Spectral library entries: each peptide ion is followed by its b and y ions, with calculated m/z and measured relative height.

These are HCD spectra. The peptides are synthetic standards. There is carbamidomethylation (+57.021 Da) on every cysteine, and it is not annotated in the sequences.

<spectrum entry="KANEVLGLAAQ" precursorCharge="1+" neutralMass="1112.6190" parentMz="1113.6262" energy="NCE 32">
<mz>147.0764 314.1823 443.2249 542.2933 655.3774 712.3988 825.4828 896.5200 967.5571</mz>
<intensity>14 13 38 100 89 57 94 93 58</intensity>
<ion>"y1" "b3" "b4" "b5" "b6" "b7" "b8" "b9" "b10"</ion>
</spectrum>

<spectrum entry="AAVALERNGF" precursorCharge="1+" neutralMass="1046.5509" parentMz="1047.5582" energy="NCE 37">
<mz>143.0815 166.0863 223.1077 242.1499 313.1870 337.1506 426.2711 493.2518 555.3137 622.2944 711.4148 735.3784 806.4155 825.4577 882.4792 905.4839</mz>
<intensity>10 2 2 100 71 4 13 28 3 6 16 4 4 5 4 2</intensity>
<ion>"b2" "y1" "y2" "b3" "b4" "y3" "b5" "y4" "b6" "y5" "b7" "y6" "y7" "b8" "b9" "y8"</ion>
</spectrum>

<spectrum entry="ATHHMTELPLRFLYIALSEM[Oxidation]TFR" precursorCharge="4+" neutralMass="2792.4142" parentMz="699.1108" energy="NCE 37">
<mz>173.0921 175.1190 310.1510 322.1874 340.1527 393.6762 404.6740 423.2350 447.2099 461.2160 478.9152 570.2704 578.2504 644.3350 679.2980 699.3130 717.8691 774.4112 786.3451 808.3406 855.9429 888.4793 899.4291 912.4849 921.4247 937.0057 948.0035 970.4662</mz>
<intensity>3 23 35 15 6 3 10 22 35 3 6 29 24 19 8 29 36 100 88 17 95 5 25 32 20 12 19 16</intensity>
<ion>"b2" "y1" "b3" "y2" "b6(2+)" "y6(2+)" "b7(2+)" "y3" "b4" "b8(2+)" "b12(3+)" "y4" "b5" "b11(2+)" "b6" "y5" "b12(2+)" "b13(2+)" "y6" "b7" "b14(2+)" "y14(2+)" "y7" "b15(2+)" "b8" "y15(2+)" "b16(2+)" "y8"</ion>
</spectrum>

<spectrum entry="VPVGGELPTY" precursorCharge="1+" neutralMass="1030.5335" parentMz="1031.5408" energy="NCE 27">
<mz>182.0812 197.1284 283.1288 296.1969 353.2183 380.1816 410.2398 493.2657 539.2824 652.3665 679.3297 736.3512 749.4192 835.4196 850.4669 932.4724</mz>
<intensity>1 6 2 4 2 34 4 14 39 100 1 4 3 1 10 8</intensity>
<ion>"y1" "b2" "y2" "b3" "b4" "y3" "b5" "y4" "b6" "b7" "y6" "y7" "b8" "y8" "b9" "y9"</ion>
</spectrum>

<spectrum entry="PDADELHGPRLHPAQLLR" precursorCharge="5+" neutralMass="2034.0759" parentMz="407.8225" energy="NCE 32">
<mz>175.1190 201.1472 213.0870 284.1241 288.2030 349.2214 363.5088 389.6719 399.1510 401.2035 401.2871 419.9228 446.8898 465.6091 502.9198 503.3038 528.1936 529.3456 544.7596 546.3180 584.6603 600.3828 600.8698 601.3016 629.3806 641.2777 669.8311 697.4355 697.9100</mz>
<intensity>75 4 38 21 80 44 6 12 51 4 99 6 69 42 7 9 28 100 18 5 12 64 9 10 48 8 54 35 15</intensity>
<ion>"y1" "y3(2+)" "b2" "b3" "y2" "y6(2+)" "b10(3+)" "b7(2+)" "b4" "b11(3+)" "y3" "y11(3+)" "b12(3+)" "y12(3+)" "b14(3+)" "y13(3+)" "b5" "y4" "b10(2+)" "y14(3+)" "y15(3+)" "y5" "y10(2+)" "b11(2+)" "y11(2+)" "b6" "b12(2+)" "y6" "y12(2+)"</ion>
</spectrum>

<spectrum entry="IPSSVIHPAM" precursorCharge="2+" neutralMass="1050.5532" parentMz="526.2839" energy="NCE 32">
<mz>150.0583 211.1441 221.0954 318.1482 367.7134 451.7584 455.2071 469.7419 484.2766 568.2912 597.3607 667.3596 734.4196 754.3916 841.4236 938.4764</mz>
<intensity>7 12 3 33 2 3 10 100 7 5 2 4 6 19 46 23</intensity>
<ion>"y1" "b2" "y2" "y3" "b7(2+)" "b9(2+)" "y4" "y9(2+)" "b5" "y5" "b6" "y6" "b7" "y7" "y8" "y9"</ion>
</spectrum>

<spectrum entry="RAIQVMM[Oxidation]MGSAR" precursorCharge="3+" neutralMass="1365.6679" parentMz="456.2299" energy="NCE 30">
<mz>175.1190 228.1455 235.1477 246.1561 261.1287 284.6819 333.1881 334.6464 341.2296 350.2021 390.2096 400.1666 423.7198 469.2881 521.2501 568.3566 668.2855 699.3970 799.3259 846.4324 898.3943</mz>
<intensity>15 2 14 2 1 6 7 4 16 6 59 3 2 67 68 100 40 31 12 10 2</intensity>
<ion>"y1" "b2" "b4(2+)" "y2" "y5(2+)" "b5(2+)" "y3" "y6(2+)" "b3" "b6(2+)" "y4" "y7(2+)" "b7(2+)" "b4" "y5" "b5" "y6" "b6" "y7" "b7" "y8"</ion>
</spectrum>

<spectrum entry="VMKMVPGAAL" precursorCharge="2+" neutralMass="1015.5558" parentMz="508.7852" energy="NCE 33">
<mz>132.1019 203.1390 231.1162 295.1637 359.2112 407.7193 428.2504 490.2516 589.3200 743.3943 814.4314 885.4685 917.4947</mz>
<intensity>100 50 13 4 16 7 68 32 37 26 48 24 9</intensity>
<ion>"y1" "y2" "b2" "b5(2+)" "b3" "b8(2+)" "y5" "b4" "b5" "b7" "b8" "b9" "y9"</ion>
</spectrum>

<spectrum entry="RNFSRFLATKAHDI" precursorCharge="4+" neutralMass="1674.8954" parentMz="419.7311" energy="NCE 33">
<mz>132.1019 247.1288 331.1801 384.1878 404.7143 420.2349 455.2249 461.2563 477.2652 496.7749 515.6075 547.2987 583.3198 611.3462</mz>
<intensity>50 22 38 15 33 20 27 46 100 29 36 27 16 27</intensity>
<ion>"y1" "y2" "b5(2+)" "y3" "b6(2+)" "y11(3+)" "y4" "b7(2+)" "b12(3+)" "b8(2+)" "b13(3+)" "b9(2+)" "y5" "b10(2+)"</ion>
</spectrum>

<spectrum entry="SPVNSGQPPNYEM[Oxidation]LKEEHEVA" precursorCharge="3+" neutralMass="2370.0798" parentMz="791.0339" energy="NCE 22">
<mz>185.0921 189.1234 284.1605 398.2034 485.2354 542.2569 584.2675 670.3155 802.8667 851.3931 943.9331 958.9384 987.4491 1027.4678 1044.4706 1094.0048</mz>
<intensity>9 3 15 8 6 3 2 27 6 100 16 4 19 4 37 7</intensity>
<ion>"b2" "y2" "b3" "b4" "b5" "b6" "y5" "b7" "y13(2+)" "y14(2+)" "y16(2+)" "b17(2+)" "y17(2+)" "b18(2+)" "y18(2+)" "y19(2+)"</ion>
</spectrum>

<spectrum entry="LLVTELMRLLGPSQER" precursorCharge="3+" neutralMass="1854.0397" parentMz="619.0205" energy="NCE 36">
<mz>175.1190 227.1754 308.6561 326.2438 519.2521 528.3015 593.8217 616.3049 650.3637 673.3264 714.8850 765.4089 786.4105 814.9431 871.4851 899.4945 956.5598 1069.6438</mz>
<intensity>12 32 2 1 3 2 9 8 19 21 19 73 8 100 21 9 5 1</intensity>
<ion>"y1" "b2" "y5(2+)" "b3" "y4" "y9(2+)" "y10(2+)" "y5" "y11(2+)" "y6" "y12(2+)" "y13(2+)" "y7" "y14(2+)" "y15(2+)" "y8" "b8" "b9"</ion>
</spectrum>

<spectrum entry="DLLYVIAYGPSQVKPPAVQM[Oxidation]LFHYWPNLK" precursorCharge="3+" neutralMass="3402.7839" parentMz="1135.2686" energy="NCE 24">
<mz>147.1128 229.1183 260.1969 342.2024 471.2926 479.2507 505.2657 604.3341 657.3719 682.8446 717.4182 788.4553 796.4081 820.4352 928.9794 951.5186 957.4941 993.0269 1008.5400 1042.5612 1104.5625 1106.5905 1192.6249 1198.6328 1217.6466 1227.1436 1292.6853 1308.6752 1344.1937 1364.6820 1374.2169 1400.7358 1419.7518 1450.2700 1856.9517</mz>
<intensity>7 33 6 81 45 2 81 100 16 3 45 65 4 9 25 36 7 14 20 6 5 5 3 47 3 73 3 36 32 4 4 22 7 7 5</intensity>
<ion>"y1" "b2" "y2" "b3" "y4" "y7(2+)" "b4" "b5" "y5" "y10(2+)" "b6" "b7" "y12(2+)" "y6" "y15(2+)" "b8" "y7" "y16(2+)" "b9" "y17(2+)" "y8" "y18(2+)" "b11" "y20(2+)" "y9" "y21(2+)" "b23(2+)" "y22(2+)" "y23(2+)" "y10" "b24(2+)" "y24(2+)" "b13" "y25(2+)" "y15"</ion>
</spectrum>

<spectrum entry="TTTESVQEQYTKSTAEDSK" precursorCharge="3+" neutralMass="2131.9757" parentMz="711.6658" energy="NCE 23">
<mz>147.1128 203.1026 234.1448 304.1503 349.1718 433.1929 478.2144 483.7405 520.2249 549.2515 565.2722 619.2933 629.3015 650.2991 693.8228 737.3312 747.3519 757.8521 807.3863 850.9023 865.4261 915.4236 950.4263 965.9474 1016.4713 1129.5371</mz>
<intensity>1 24 8 1 1 3 1 1 1 2 3 1 3 1 7 3 1 18 15 50 1 32 1 100 4 1</intensity>
<ion>"y1" "b2" "y2" "b3" "y3" "b4" "y4" "y9(2+)" "b5" "y5" "y10(2+)" "b6" "y11(2+)" "y6" "y12(2+)" "y7" "b7" "y13(2+)" "y14(2+)" "y15(2+)" "y8" "y16(2+)" "b17(2+)" "y17(2+)" "y18(2+)" "y10"</ion>
</spectrum>